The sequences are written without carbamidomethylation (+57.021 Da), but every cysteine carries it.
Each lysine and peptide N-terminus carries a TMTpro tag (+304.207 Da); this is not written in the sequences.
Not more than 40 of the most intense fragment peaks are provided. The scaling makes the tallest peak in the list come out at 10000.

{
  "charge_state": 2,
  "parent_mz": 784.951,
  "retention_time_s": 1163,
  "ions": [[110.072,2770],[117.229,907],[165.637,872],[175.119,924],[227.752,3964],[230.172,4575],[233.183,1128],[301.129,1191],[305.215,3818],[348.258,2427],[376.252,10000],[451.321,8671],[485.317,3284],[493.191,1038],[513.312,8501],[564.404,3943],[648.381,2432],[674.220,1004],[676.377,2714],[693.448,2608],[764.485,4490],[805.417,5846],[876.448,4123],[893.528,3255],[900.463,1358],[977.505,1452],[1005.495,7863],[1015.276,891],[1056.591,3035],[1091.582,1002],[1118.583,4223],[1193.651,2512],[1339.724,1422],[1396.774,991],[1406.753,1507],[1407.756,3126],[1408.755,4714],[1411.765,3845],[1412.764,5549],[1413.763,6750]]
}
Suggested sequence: AHYEAEIK
ID confidence: 99%
Intensity explained: 67%; Bonds covered: 7 of 7; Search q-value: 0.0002; Source protein: Glomulin (GLMN, Q92990); Taxon: Homo sapiens; Observed mass: 1567.887 Da; Order not fixed by the main ion series: none
Fragment assignments: 110.072: immonium H; 301.129: int(HY); 305.215: whole tag; 348.258: a1; 376.252: b1; 451.321: y1; 485.317: a2; 493.191: int(YEAE); 513.312: b2; 564.404: y2; 648.381: a3; 676.377: b3; 693.448: y3; 764.485: y4; 805.417: b4; 876.448: b5; 893.528: y5; 977.505: a6; 1005.495: b6; 1056.591: y6; 1118.583: b7; 1193.651: y7

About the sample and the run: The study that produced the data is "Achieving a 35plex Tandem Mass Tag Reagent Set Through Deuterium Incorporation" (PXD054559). The sample was taken from Homo sapiens. The sample: material: cells. Cleavage enzyme: trypsin. Fragmented by HCD.